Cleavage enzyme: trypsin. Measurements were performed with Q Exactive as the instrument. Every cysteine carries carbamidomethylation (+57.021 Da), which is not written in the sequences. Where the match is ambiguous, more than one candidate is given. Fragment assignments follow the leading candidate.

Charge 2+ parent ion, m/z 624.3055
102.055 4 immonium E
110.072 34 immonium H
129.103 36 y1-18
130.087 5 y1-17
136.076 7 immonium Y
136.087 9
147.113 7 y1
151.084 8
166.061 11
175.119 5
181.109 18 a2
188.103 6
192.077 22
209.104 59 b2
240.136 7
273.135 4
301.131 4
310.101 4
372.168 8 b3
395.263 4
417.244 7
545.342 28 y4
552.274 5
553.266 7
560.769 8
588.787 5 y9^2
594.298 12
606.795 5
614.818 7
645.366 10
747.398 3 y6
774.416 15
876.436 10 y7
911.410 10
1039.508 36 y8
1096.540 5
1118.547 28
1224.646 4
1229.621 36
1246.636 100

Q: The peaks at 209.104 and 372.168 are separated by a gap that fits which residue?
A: Difference 163.064, in line with tyrosine (Y) (residue mass 163.063).

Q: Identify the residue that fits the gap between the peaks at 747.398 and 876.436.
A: Delta = 129.038; match: glutamate (E) (residue mass 129.043).

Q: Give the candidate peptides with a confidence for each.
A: AHYESDLREK (99%)

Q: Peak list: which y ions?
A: y1, y4, y6, y7, y8 and y9.